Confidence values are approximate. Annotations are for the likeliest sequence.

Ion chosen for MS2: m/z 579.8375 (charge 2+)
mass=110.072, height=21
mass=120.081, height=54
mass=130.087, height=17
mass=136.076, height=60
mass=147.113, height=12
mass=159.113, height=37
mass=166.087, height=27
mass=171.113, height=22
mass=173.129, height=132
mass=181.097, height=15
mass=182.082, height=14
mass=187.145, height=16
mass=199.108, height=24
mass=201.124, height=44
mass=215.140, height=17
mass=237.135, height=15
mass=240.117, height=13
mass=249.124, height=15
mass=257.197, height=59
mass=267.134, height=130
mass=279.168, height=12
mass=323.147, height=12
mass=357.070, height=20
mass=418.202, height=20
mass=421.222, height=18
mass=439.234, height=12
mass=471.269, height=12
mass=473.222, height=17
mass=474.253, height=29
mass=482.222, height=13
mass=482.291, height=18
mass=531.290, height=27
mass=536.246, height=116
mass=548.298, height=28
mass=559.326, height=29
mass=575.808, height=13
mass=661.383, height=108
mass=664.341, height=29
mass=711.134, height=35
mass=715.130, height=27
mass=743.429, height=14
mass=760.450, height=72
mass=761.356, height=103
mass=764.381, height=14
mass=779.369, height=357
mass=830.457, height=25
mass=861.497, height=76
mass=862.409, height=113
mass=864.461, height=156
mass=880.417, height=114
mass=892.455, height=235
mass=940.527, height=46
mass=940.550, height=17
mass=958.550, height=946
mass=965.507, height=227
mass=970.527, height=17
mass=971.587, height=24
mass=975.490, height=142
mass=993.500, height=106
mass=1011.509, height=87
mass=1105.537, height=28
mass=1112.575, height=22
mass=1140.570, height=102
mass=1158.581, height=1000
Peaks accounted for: 147.113: y1+ +K; 548.298: y4+ +MRN; 661.383: y5+ +I; 760.450: y6+ +V; 861.497: y7+ +T; 958.550: y8+ +P; 201.124: b2+ +SL; 130.087: y1-NH3+; 743.429: y6-NH3+; 471.269: y8-NH3++; 173.129: a2+
Peptide matches:
  SLPTVIMRNK (99%)
Mods: none
Monoisotopic mass: 1157.6591 Da
Error: +1.2 ppm
Matched intensity: 27%
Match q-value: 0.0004
Neutral mass: 1157.660 Da
Stretches of unproven order: S1-L2, M7-N9
Probable second peptide in the scan: RTYDKDITF (2+), giving 166.087: y1+; 267.134: y2+; 421.222: b3+; 536.246: b4+; 664.341: b5+; 779.369: b6+; 892.455: b7+; 993.500: b8+

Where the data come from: The biological material was derived from Homo sapiens. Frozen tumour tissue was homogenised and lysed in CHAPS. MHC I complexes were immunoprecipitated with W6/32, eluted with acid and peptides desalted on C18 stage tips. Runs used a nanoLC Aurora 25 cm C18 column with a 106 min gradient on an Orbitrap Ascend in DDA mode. Sample conditions: material: primary tumor tissue (colon); clinical group: colorectal adenocarcinoma; extract: HLA class I peptides (W6/32 immunoprecipitation). The peptides were measured without protease digestion. Run on Orbitrap Ascend.